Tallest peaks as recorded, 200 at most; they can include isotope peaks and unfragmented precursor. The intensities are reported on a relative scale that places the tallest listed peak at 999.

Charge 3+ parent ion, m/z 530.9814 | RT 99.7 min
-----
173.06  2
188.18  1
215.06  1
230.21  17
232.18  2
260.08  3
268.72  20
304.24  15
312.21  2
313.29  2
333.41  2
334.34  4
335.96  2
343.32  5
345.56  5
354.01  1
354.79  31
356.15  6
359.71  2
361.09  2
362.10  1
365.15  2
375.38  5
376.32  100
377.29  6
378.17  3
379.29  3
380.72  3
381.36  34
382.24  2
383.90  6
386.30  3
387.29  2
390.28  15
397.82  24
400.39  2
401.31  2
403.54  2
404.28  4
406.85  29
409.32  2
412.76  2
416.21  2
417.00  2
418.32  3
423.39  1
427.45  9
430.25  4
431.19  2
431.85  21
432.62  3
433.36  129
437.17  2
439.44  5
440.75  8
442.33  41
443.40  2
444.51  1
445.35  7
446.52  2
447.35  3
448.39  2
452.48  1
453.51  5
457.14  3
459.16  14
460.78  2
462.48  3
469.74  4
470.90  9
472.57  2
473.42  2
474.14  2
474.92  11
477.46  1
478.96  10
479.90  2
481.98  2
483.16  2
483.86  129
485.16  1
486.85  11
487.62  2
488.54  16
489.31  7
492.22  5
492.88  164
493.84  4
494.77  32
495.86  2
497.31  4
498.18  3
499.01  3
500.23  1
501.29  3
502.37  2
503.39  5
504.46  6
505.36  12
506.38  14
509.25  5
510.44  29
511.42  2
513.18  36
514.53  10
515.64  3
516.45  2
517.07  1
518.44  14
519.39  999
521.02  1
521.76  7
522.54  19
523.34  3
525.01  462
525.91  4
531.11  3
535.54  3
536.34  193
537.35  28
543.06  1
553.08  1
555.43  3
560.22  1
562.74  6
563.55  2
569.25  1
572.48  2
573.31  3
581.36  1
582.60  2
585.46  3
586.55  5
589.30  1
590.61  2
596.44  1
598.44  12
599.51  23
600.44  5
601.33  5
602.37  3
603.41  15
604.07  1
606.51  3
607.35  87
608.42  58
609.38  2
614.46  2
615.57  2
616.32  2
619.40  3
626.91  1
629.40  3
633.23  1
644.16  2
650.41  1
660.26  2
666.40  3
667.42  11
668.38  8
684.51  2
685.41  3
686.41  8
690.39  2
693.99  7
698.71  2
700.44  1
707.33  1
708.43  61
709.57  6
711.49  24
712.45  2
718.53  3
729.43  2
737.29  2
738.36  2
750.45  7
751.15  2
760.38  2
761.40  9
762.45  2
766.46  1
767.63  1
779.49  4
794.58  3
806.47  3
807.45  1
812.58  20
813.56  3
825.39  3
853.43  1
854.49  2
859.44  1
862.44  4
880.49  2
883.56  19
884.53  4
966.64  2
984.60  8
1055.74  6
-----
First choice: (tmt)-LPSALTATAC(cam)K(tmt) (confidence 99%)
PTMs: a TMT 6/10/11-plex tag on the N-terminus, carbamidomethylation on C10 and a TMT 6/10/11-plex tag on K11 | Chemical formula: C64[13C]8H125N15[15N]2O20S | Precursor mass error: +0.4 ppm | Matched intensity: 75% | Bonds covered: 6 of 10 | Taxon: Homo sapiens | Observed mass: 1589.922 Da | Residues whose order the peaks leave open: L1-L5
Peak labels:
* 354.79 = y4++
* 376.32 = y1+
* 377.29 = y1+ isotope
* 381.36 = y5-H2O++
* 397.82 = b6-H2O++
* 406.85 = b6++
* 431.85 = y6-H2O++
* 433.36 = b7-H2O++
* 442.33 = b7++
* 483.86 = b8-H2O++
* 492.88 = b8++
* 519.39 = b9-H2O++
* 525.01 = p-H2O+++
* 536.34 = y2+
* 537.35 = y2+ isotope
* 599.51 = b10-H2O++
* 607.35 = y3+
* 708.43 = y4+
* 709.57 = y4+ isotope
* 711.49 = b5+
* 712.45 = b5+ isotope
* 812.58 = b6+
* 813.56 = b6+ isotope

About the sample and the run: organism=Homo sapiens. Recorded for this sample: run type: fraction series; strain: Jurkat; material: cells; health: T-cell acute lymphoblastic leukemia cell line; time: 4 hours; tmt channels: vehicle (DMSO) x3, ALV1 1 µM, ALV2 1 µM; fraction: 9. The protease here was trypsin. Spectra were acquired by CID fragmentation; the instrument was Orbitrap Fusion Lumos. Fragment masses are of low resolution, good to about 0.5 m/z.